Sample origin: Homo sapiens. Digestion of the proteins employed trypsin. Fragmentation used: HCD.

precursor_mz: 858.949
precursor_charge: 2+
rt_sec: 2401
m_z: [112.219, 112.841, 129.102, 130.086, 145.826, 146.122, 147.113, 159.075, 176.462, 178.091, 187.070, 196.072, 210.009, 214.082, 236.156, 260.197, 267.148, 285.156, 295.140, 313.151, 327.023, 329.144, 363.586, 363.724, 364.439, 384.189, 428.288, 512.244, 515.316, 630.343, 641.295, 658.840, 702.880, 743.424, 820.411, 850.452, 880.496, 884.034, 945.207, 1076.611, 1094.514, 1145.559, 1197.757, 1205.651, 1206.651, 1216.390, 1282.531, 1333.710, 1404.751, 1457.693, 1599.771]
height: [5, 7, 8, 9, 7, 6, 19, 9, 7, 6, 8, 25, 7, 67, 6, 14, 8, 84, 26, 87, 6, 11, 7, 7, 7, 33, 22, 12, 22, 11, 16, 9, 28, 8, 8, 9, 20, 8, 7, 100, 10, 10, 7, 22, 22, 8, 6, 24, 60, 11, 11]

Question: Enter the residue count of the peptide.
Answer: Peptide length = 16 residues.

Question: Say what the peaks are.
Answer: 147.113: y1 +K, 260.197: y2 +I, 428.288: y4 +PA, 515.316: y5 +S, 630.343: y6 +D, 743.424: y7 +L, 880.496: y8 +H, 1076.611: y10 +PV, 1205.651: y11 +E, 1333.710: y12 +Q, 1404.751: y13 +A, 702.880: y13++, 214.082: b2 +(+42.01)-NG, 313.151: b3 +V, 384.189: b4 +A, 512.244: b5 +Q, 641.295: b6 +E, 1457.693: b14, 129.102: y1-H2O, 130.086: y1-NH3, 658.840: y12-NH3++, 196.072: b2-H2O, 295.140: b3-H2O, 285.156: a3, 329.144: AQE internal, 1206.651: y11 iso1

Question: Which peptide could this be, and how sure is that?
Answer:
* (+42.01)-NGVAQEPVHLDSPAIK (confidence 99%)

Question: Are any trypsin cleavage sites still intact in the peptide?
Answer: There are none.